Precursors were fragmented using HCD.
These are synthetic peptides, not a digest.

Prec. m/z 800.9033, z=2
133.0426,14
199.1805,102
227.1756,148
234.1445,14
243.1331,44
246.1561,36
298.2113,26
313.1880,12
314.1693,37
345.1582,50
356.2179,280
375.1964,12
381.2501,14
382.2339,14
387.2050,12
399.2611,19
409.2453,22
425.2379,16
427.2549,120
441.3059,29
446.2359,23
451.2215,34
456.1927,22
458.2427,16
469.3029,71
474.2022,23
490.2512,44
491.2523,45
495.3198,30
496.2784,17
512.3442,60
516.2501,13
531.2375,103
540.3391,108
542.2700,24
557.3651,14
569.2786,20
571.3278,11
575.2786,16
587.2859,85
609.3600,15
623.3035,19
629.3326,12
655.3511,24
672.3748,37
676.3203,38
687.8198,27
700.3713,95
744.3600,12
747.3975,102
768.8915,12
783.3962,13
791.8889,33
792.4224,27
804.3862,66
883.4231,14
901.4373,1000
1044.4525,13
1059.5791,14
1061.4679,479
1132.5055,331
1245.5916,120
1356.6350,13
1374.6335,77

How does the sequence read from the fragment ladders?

Precursor m/z = 800.9033, charge = 2+, neutral mass = 1599.792 Da.

y ladder from the C-terminus, baseline water + proton = 19.018:
y2 246.1561: +227.1383 = a gap that fits A + R, or L/I + N, or Q + V (order open)
y3 375.1964: +129.0403 = E
y4 446.2359: +71.0395 = A
y5 575.2786: +129.0427 = E
y6 676.3203: +101.0417 = T
y(n) 804.3862: +128.0659 = a gap that fits Q, or A + G (order open)
y(n) 901.4373: +97.0511 = P
y(n) 1061.4679: +160.0306 = C(+57.02)
y(n) 1132.5055: +71.0376 = A
y(n) 1245.5916: +113.0861 = L/I
y(n) 1374.6335: +129.0419 = E
Delta mass, final y ion to intact peptide (MH+): 226.17 = maybe L/I + L/I

b series (read from the N-terminus; start 1.007, a proton):
b2 227.1756: +226.1683 = maybe L/I + L/I
b3 356.2179: +129.0423 = E
b4 469.3029: +113.0850 = L/I
b5 540.3391: +71.0362 = A
b6 700.3713: +160.0322 = C(+57.02)

Partial sequence: [gap 226.1683]ELAC[Carbamidomethyl]P[gap 128.0659]TEAE[gap 227.1383]. L is written for L/I.

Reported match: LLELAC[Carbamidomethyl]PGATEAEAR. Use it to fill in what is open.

The gap of 226.1683 is LL, calculated 226.168.
The gap of 128.0659 is GA, calculated 128.059.
The gap of 227.1383 is AR, calculated 227.138.
The peptide's calculated mass is 1599.793 Da.

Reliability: 99%
Ions assigned: y9+ (901.44) | y10+ (1061.47) | y11+ (1132.51) | b3+ (356.22) | b2+ (227.18) | y12+ (1245.59) | internal LELA (427.25) | b5+ (540.34) | y10++ (531.24) | a2+ (199.18) | b6+ (700.37) | y13+ (1374.63) | b4+ (469.30) | y8+ (804.39) | a5+ (512.34) | internal LAC[Carbamidomethyl] (345.16) | internal LE (243.13) | y6+ (676.32) | a6+ (672.37) | internal ELA (314.17) | y2+ (246.16) | y9++ (451.22) | a4+ (441.31) | y13++ (687.82) | y4+ (446.24) | internal ELAC[Carbamidomethyl] (474.20) | y12++ (623.30) | y5+ (575.28) | Imm-C(cam) (133.04) | y9-H2O+ (883.42) | y3+ (375.20) | y14++ (744.36)